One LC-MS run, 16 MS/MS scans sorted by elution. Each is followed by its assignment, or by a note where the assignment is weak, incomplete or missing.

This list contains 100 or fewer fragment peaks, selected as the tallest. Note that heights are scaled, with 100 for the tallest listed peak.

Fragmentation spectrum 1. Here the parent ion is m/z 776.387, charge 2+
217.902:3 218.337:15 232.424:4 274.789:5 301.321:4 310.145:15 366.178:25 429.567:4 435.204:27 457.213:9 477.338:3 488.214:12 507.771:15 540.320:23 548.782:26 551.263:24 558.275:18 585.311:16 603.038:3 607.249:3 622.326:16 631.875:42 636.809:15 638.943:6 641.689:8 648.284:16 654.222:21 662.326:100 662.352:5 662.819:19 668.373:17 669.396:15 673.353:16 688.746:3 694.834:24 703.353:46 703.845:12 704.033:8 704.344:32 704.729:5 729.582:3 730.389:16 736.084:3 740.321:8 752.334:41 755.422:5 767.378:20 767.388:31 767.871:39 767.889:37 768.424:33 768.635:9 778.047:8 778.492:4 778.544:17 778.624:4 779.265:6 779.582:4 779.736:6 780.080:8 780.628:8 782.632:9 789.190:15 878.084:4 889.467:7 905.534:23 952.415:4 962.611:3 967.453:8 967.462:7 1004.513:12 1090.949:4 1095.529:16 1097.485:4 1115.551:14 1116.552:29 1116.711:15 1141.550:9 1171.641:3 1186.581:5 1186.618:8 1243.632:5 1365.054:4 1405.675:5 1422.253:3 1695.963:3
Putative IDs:
#1 LDHANNSSKKFYQ (prob. 99%)
Modified residues: none
Identified fragments: 310.15: y2 | 366.18: b3 | 457.21: y3 | 551.26: b5 | 558.28: y9^2 | 585.31: y4 | 648.28: b6-17 | 662.33: y11^2 | 694.83: b12-17^2 | 703.35: b12^2 | 752.33: b7 | 767.38: prec-18^2 | 767.87: prec-17^2 | 967.46: b9 | 1115.55: y9 | 1186.58: y10 | 1405.68: b12

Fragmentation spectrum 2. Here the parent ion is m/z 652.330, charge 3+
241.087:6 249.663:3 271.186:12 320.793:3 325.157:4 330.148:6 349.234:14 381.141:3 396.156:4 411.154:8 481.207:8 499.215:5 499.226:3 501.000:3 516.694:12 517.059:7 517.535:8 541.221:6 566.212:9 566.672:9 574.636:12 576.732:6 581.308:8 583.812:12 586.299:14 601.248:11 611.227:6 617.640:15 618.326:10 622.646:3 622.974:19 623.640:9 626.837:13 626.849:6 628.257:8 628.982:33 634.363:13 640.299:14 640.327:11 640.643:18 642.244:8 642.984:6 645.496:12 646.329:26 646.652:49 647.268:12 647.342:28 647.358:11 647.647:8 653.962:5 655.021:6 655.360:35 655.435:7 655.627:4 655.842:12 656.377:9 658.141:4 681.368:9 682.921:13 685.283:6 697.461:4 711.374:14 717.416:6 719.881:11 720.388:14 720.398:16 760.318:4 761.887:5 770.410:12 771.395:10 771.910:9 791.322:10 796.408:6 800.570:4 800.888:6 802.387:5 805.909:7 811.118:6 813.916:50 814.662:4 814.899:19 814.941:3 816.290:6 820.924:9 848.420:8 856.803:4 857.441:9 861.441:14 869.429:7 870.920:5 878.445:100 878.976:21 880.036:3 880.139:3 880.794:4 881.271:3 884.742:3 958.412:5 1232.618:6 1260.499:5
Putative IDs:
#1 AQESTEGPGTGQDRPRLR (prob. 99%)
Modified residues: none
Identified fragments: 271.19: y4^2 | 349.23: y5^2 | 499.22: b5-18 | 626.85: y11^2 | 628.26: b6-18 | 646.33: prec-18^3 | 646.65: prec-17^3 | 655.36: y12^2 | 685.28: b7-18 | 697.46: y5 | 711.37: y13-17^2 | 719.88: y13^2 | 720.39: y13^2 13C | 761.89: y14-17^2 | 770.41: y14^2 | 813.92: y15^2 | 878.45: y16^2 | 958.41: b10

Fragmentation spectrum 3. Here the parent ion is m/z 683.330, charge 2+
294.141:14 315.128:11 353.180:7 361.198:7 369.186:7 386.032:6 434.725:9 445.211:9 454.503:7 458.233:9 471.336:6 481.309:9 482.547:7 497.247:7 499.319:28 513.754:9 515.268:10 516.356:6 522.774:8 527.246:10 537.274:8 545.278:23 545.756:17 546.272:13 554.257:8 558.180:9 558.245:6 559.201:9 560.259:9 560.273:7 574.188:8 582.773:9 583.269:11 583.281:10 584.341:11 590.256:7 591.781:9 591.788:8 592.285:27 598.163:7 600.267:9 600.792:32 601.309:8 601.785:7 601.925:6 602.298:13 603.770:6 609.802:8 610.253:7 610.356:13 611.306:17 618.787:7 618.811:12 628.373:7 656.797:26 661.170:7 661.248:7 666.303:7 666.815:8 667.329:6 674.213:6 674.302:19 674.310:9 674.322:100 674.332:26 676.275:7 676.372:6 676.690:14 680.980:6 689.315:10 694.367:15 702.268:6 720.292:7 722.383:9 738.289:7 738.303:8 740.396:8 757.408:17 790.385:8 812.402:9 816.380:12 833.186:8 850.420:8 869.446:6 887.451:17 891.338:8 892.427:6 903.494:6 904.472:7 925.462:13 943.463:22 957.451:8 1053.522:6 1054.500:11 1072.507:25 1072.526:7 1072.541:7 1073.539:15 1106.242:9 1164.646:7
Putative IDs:
#1 EKKLEEEGEQF (prob. 99%)
Modified residues: none
Identified fragments: 294.14: y2 | 315.13: internal GEQ | 434.73: b7-18^2 | 481.31: b4-18 | 499.32: b4 | 545.76: y9-18^2 | 591.79: b10-18^2 | 592.29: b10-17^2 | 600.79: b10^2 | 609.80: y10-18^2 | 610.36: b5-18 | 618.81: y10^2 | 628.37: b5 | 674.32: prec-18^2 | 720.29: y6-18 | 738.29: y6 | 740.40: b6-17 | 757.41: b6 | 925.46: b8-18 | 943.46: b8 | 1054.50: b9-18 | 1072.51: b9

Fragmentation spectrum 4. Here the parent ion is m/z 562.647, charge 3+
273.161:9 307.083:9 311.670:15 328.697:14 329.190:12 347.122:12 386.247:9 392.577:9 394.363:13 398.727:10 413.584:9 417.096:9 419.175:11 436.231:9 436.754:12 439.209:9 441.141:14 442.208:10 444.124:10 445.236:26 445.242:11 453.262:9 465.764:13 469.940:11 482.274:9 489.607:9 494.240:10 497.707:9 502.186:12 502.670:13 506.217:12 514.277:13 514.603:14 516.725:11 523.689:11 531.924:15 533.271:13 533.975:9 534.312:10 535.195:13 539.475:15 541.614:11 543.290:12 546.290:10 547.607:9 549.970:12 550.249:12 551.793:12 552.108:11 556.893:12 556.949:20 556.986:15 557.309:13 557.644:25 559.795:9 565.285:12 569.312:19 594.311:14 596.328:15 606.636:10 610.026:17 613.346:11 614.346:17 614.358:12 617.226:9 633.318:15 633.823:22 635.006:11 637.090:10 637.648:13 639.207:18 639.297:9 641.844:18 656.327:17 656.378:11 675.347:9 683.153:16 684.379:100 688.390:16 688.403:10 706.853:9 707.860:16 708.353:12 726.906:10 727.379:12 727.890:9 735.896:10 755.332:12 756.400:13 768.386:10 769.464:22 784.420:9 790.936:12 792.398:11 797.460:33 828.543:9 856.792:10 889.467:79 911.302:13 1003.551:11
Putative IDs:
#1 QRLAGSALPDKLSDKS (prob. 90%)
Modified residues: none
Identified fragments: 419.18: y4-17 | 436.23: y8-18^2 | 445.24: y8^2 | 569.31: b11^2 | 613.35: b6 | 656.33: internal PDKLSD | 684.38: b7 | 726.91: b14^2 | 769.46: a8 | 790.94: b15^2 | 792.40: y7 | 797.46: b8 | 889.47: y8

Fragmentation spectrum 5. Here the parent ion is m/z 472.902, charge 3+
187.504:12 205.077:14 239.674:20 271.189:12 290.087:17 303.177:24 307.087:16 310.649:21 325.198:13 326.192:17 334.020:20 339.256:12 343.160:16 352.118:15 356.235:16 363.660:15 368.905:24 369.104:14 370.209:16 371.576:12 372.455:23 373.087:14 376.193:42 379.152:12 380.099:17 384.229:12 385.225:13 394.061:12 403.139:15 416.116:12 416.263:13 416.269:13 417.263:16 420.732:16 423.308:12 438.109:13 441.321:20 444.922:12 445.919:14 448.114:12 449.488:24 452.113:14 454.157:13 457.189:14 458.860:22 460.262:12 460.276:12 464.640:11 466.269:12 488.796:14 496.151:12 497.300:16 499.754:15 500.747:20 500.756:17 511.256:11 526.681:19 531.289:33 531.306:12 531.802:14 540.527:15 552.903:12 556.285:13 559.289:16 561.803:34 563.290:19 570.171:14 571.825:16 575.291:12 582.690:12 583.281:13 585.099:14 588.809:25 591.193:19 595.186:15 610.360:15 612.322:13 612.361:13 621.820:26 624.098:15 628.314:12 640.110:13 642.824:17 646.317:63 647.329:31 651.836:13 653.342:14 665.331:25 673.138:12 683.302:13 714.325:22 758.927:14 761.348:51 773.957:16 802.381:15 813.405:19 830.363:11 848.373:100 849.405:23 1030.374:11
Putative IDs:
#1 SSLSHAMVIDSRN (prob. 90%)
Modified residues: none
Identified fragments: 376.19: y3 | 583.28: b6 | 621.82: y11^2 | 642.82: b12^2 | 665.33: y12^2 | 714.33: b7 | 813.41: b8

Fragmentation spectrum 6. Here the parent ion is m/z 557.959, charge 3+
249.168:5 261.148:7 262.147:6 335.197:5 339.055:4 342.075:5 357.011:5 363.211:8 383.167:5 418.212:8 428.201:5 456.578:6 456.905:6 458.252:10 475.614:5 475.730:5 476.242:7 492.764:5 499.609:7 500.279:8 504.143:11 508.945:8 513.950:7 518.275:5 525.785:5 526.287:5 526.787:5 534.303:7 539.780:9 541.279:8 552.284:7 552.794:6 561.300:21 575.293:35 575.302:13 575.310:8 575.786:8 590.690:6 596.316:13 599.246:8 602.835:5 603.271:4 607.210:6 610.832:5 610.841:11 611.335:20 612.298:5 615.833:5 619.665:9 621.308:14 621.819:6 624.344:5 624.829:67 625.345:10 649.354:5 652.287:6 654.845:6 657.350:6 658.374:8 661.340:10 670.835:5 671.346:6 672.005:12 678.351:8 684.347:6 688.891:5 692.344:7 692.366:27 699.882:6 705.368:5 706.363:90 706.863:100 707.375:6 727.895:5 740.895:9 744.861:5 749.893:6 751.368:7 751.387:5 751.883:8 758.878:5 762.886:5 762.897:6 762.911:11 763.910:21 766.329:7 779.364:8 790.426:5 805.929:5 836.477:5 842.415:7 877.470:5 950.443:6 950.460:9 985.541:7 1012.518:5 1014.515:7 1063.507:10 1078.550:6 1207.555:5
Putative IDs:
#1 AVYKALNDHHVYLE (prob. 90%)
Modified residues: none
Identified fragments: 261.15: y2 | 552.28: prec-17^3 | 575.29: b10^2 | 615.83: b11-18^2 | 624.83: b11^2 | 661.34: y11-17^2 | 706.36: b12^2 | 706.86: b12^2 13C | 751.37: y12^2 | 762.90: b13^2 | 1012.52: b9

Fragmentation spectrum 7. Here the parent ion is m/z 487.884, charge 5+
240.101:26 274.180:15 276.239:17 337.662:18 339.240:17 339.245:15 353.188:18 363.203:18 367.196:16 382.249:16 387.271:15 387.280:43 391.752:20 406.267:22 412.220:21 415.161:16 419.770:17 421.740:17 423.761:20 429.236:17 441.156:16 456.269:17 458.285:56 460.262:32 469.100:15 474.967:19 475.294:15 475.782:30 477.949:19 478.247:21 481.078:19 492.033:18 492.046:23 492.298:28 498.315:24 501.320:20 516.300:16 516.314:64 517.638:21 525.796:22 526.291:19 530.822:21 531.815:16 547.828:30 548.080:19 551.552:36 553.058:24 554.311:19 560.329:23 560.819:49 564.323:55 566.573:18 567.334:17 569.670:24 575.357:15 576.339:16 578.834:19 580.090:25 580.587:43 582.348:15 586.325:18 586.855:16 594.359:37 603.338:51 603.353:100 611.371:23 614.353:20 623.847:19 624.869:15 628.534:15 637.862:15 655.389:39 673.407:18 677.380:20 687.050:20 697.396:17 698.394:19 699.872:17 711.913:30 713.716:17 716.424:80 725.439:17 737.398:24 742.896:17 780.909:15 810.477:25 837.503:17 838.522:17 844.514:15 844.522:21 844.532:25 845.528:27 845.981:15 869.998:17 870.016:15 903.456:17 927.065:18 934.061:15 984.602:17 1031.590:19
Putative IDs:
#1 TEQLPKFKAKHPDAKLSELVR (prob. 99%)
Modified residues: none
Identified fragments: 339.24: internal LPK | 387.27: y3 | 412.22: internal PDAK | 429.24: internal SELV | 458.29: y8^2 | 501.32: internal PKFK | 516.31: y4 | 564.32: y10^2 | 586.33: y5-17 | 603.35: y5 | 623.85: y11-18^2 | 655.39: y17^3 | 697.40: b6 | 716.42: y6 | 844.52: y7 | 870.00: y15^2 | 934.06: y16^2

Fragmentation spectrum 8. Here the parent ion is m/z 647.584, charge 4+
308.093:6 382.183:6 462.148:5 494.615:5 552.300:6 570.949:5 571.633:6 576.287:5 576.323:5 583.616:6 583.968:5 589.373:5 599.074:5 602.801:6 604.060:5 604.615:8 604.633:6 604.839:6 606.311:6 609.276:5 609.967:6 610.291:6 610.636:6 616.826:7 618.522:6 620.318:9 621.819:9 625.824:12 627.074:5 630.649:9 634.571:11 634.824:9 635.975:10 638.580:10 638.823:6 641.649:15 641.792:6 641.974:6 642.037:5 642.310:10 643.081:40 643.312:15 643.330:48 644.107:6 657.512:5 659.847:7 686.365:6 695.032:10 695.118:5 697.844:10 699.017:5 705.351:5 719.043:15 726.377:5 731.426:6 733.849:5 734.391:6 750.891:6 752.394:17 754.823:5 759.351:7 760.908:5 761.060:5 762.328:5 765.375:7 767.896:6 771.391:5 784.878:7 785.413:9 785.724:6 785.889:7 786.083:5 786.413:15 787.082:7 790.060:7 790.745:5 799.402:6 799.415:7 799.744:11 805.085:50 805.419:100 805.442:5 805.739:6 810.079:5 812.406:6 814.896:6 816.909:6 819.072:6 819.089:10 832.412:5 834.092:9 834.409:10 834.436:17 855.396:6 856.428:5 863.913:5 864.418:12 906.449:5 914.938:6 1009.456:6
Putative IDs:
#1 SSGTTAPKKTSFGSLKDEDRIFTN (prob. 99%)
Modified residues: none
Identified fragments: 604.06: y22^4 | 616.83: b13-18^2 | 625.82: b13^2 | 643.08: prec-18^4 | 643.33: prec-17^4 | 695.03: y18^3 | 697.84: y12^2 | 752.39: y20^3 | 765.38: y6 | 771.39: y13^2 | 785.41: b22^3 | 786.08: y21^3 | 805.09: y22^3 | 805.42: y22^3 13C | 814.90: y14^2 | 819.09: b23^3 | 834.09: y23^3 | 856.43: y15-18^2 | 1009.46: y8

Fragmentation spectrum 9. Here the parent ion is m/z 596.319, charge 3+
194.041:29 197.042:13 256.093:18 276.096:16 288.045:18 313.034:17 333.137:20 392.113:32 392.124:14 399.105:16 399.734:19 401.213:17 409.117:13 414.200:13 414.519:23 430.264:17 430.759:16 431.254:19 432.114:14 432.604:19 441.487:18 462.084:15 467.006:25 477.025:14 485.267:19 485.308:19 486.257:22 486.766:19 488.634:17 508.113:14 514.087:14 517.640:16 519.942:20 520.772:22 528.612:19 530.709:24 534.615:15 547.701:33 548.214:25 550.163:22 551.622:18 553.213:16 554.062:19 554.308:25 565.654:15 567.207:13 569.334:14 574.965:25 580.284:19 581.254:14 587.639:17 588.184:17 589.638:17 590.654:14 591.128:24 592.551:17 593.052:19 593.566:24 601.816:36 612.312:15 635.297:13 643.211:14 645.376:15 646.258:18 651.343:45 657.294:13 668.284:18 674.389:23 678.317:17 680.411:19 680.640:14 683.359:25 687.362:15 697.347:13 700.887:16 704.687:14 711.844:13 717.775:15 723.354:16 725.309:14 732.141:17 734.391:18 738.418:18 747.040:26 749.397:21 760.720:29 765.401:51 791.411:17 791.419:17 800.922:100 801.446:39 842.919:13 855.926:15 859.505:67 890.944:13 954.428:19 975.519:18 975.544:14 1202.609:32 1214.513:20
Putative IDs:
#1 SVAEVVNNDPMVGSKLK (prob. 90%)
Modified residues: none
Identified fragments: 430.26: y8^2 | 486.26: b5 | 601.82: y11^2 | 651.34: y12^2 | 700.89: y13^2 | 765.40: y14^2 | 800.92: y15^2 | 859.51: y8 | 1202.61: y11

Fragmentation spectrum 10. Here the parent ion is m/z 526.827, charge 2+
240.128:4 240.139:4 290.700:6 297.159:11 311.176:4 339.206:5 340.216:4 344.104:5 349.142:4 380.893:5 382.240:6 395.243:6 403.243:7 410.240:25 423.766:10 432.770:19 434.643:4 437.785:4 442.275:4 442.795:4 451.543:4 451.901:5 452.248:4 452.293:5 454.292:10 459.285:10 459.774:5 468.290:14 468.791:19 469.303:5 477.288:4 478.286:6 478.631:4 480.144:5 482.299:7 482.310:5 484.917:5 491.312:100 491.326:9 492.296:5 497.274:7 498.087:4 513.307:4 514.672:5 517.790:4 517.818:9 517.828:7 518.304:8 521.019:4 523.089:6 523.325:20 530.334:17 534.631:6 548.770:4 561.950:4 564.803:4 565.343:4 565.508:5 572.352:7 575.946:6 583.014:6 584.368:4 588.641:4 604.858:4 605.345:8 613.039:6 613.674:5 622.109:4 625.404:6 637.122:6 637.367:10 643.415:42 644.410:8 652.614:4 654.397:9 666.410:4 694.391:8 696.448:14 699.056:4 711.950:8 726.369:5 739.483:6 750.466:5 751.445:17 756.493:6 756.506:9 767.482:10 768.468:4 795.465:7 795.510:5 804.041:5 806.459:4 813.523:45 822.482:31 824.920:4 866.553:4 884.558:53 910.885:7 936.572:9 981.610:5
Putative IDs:
#1 APAGILNGKLV (prob. 99%)
Modified residues: none
Identified fragments: 240.14: b3 | 297.16: b4 | 339.21: internal PAGI | 410.24: b5 | 459.29: b10-18^2 | 459.77: b10-17^2 | 468.29: b10^2 | 491.31: y10^2 | 513.31: y5-17 | 517.82: prec-18^2 | 523.33: b6 | 530.33: y5 | 637.37: b7 | 643.42: y6 | 694.39: b8 | 739.48: y7-17 | 756.49: y7 | 813.52: y8 | 822.48: b9 | 884.56: y9 | 981.61: y10

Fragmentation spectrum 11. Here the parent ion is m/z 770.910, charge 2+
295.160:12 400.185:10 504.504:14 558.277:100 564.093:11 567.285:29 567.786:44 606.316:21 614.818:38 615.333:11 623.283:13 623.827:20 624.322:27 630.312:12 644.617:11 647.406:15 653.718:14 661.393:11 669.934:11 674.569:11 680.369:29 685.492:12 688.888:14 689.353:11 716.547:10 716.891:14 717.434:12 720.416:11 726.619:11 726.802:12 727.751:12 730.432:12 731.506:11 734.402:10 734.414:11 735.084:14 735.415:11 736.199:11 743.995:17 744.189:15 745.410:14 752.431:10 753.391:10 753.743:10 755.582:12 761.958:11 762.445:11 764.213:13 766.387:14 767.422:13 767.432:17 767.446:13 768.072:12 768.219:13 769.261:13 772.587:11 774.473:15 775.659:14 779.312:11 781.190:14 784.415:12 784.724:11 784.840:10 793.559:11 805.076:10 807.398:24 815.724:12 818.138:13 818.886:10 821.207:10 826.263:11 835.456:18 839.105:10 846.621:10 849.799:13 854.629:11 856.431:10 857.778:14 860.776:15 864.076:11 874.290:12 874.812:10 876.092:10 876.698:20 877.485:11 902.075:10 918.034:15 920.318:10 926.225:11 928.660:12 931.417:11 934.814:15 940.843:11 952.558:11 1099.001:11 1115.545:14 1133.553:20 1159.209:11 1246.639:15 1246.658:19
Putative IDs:
#1 SRGIYETPAGTILY (prob. 90%)
Modified residues: none
Identified fragments: 295.16: y2 | 558.28: b11-18^2 | 567.29: b11^2 | 614.82: b12-18^2 | 623.83: b12^2 | 680.37: b13^2 | 734.41: y7 | 807.40: b7 | 835.46: y8 | 1115.55: b11-18 | 1133.55: b11 | 1246.64: b12

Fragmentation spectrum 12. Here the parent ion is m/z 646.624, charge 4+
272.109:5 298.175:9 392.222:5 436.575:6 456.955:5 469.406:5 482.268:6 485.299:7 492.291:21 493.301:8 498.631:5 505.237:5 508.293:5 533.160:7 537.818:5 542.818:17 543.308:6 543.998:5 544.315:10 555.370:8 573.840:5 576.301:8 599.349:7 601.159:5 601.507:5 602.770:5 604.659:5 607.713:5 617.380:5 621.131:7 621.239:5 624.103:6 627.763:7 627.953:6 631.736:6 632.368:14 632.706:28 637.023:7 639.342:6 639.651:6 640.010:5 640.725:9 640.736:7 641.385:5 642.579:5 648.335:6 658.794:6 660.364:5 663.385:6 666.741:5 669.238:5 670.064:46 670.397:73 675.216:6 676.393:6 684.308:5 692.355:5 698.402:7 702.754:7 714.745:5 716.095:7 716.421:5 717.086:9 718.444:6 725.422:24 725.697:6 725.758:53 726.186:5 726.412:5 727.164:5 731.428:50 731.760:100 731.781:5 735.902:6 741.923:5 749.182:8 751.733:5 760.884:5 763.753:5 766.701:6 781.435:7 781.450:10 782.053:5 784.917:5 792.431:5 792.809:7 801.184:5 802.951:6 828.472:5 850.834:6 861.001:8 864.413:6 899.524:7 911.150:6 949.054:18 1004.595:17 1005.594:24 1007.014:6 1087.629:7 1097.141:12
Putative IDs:
#1 QRLKMPTKTAEELRLVLPSPLY (prob. 90%)
Modified residues: none
Identified fragments: 298.18: internal LPS | 392.22: y3 | 492.29: b8^2 | 542.82: b9^2 | 576.30: y5 | 599.35: b15^3 | 632.37: b16^3 | 632.71: b16^3 13C | 641.39: y11-18^2 | 670.06: b17^3 | 670.40: b17^3 13C | 731.43: b19^3 | 731.76: b19^3 13C | 741.92: y13-17^2 | 792.43: y14-17^2 | 1004.60: b17^2 | 1087.63: b19-18^2

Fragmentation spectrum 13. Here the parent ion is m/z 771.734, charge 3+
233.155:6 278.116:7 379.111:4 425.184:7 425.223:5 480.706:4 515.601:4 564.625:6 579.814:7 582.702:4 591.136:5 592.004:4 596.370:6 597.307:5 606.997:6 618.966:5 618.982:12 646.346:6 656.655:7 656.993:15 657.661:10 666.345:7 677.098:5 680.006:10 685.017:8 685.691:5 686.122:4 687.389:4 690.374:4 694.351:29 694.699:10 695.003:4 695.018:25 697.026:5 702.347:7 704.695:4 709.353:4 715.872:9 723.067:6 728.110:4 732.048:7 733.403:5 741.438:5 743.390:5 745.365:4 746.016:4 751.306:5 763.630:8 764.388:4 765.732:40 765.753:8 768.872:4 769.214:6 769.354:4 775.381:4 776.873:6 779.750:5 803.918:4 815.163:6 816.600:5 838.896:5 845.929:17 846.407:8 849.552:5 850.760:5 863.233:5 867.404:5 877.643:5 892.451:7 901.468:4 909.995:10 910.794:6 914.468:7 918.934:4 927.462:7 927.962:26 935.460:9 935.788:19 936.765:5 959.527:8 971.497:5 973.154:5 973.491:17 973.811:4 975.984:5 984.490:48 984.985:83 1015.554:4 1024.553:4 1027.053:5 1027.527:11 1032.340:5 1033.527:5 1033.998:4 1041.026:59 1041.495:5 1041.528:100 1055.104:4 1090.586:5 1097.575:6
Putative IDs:
#1 KAEMIIEKNTDGVNFYNILT (prob. 90%)
Modified residues: none
Identified fragments: 579.81: b10^2 | 765.73: prec-18^3 | 845.93: b15^2 | 927.46: b16^2 | 984.49: b17^2 | 984.99: b17^2 13C | 1041.03: b18^2 | 1041.53: b18^2 13C | 1097.58: b19^2

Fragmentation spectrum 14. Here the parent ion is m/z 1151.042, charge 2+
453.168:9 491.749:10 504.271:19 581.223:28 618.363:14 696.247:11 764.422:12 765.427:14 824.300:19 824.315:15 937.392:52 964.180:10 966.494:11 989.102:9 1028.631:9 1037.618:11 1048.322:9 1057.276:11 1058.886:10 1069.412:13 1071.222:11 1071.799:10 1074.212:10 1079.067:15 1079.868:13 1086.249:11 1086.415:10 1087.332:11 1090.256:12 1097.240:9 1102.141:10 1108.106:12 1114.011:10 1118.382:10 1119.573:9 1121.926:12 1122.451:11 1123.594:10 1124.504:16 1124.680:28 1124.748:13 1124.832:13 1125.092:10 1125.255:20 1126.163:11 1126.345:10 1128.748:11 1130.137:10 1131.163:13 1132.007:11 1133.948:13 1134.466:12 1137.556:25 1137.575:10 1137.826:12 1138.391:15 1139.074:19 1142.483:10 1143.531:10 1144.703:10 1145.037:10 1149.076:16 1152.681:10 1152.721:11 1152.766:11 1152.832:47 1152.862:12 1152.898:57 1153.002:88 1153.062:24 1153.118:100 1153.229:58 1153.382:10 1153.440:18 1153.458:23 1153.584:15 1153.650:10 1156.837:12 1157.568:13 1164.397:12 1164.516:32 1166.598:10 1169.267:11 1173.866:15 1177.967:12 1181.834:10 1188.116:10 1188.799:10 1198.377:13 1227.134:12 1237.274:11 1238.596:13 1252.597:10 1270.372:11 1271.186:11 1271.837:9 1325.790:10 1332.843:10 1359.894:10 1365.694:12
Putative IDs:
#1 (-17.03)-QPEDQDQINIGNAMFIEKDL (prob. 90%)
Modified residues: cyclisation to pyroglutamate on the N-terminus
Identified fragments: 453.17: b4 | 504.27: y4 | 581.22: b5 | 696.25: b6 | 764.42: y6 | 824.30: b7 | 937.39: b8 | 966.49: y8 | 1137.56: y10 | 1164.52: b10

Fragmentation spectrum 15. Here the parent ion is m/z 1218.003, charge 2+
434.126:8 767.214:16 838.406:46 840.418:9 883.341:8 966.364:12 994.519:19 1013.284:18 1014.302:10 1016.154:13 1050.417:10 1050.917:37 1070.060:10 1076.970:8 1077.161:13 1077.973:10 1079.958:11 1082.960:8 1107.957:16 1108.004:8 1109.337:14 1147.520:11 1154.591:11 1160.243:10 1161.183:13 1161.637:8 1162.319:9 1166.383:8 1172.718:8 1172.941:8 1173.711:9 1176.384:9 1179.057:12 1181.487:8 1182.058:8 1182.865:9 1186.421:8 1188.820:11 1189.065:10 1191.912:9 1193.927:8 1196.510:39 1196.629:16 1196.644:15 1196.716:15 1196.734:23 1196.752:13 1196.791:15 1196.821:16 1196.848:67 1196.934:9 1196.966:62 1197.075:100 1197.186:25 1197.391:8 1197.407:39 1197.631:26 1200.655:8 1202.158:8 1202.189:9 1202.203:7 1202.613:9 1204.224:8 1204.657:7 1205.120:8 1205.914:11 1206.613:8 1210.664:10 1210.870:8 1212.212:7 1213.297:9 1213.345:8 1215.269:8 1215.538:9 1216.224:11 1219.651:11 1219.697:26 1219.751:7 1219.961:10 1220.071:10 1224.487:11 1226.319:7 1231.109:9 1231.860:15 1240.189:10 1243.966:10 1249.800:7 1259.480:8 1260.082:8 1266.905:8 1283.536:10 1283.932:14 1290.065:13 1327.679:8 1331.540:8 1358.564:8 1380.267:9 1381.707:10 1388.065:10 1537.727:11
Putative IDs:
#1 (+42.01)-M(+15.99)EDSMDMDMSPLRPQNYLFG (prob. 50%)
#2 (+42.01)-MEDSM(+15.99)DMDMSPLRPQNYLFG (prob. 35%)
Localization is not certain.
Identified fragments for the first candidate: 434.13: b3 | 767.21: b6 | 838.41: y7 | 994.52: y8 | 1013.28: b8 | 1050.42: b17^2 | 1204.66: y10 | 1213.35: b10-18 | 1537.73: y13

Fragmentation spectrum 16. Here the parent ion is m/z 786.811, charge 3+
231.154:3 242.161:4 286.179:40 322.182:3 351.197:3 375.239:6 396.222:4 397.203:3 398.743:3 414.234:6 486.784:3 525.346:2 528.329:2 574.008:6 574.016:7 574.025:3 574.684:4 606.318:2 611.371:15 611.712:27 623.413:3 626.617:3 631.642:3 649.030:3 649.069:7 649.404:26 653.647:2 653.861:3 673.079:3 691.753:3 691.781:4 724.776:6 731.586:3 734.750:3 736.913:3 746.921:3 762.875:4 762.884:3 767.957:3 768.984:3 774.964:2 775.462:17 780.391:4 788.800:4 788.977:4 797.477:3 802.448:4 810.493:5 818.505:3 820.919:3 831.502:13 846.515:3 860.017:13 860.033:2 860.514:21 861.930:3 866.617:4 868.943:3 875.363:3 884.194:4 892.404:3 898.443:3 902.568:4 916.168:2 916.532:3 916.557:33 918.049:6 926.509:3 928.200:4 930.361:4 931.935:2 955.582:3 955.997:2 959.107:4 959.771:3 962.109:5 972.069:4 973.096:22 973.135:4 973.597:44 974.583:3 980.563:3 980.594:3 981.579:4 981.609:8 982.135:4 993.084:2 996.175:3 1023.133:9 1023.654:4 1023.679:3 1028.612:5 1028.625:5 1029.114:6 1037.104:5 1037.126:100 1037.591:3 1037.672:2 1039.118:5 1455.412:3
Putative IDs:
#1 KVFPPNLEKPTLAIIGLIQPLG (prob. 90%)
Modified residues: none
Identified fragments: 286.18: y3 | 375.24: b3 | 396.22: y4-18 | 397.20: y4-17 | 398.74: b7^2 | 414.23: y4 | 774.96: b14^2 | 831.50: b15^2 | 860.02: b16^2 | 860.51: b16^2 13C | 916.56: b17^2 | 973.10: b18^2 | 973.60: b18^2 13C | 1028.61: b19-17^2 | 1029.11: b19-17^2 13C | 1037.13: b19^2

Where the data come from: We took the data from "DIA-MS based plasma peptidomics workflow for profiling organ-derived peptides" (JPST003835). In terms of species, the sample is from Mus musculus. Recorded for this sample: material: liver; extract: endogenous peptide extract. The experiment did not involve protease digestion of the sample. The experiment used timsTOF HT as its mass spectrometer.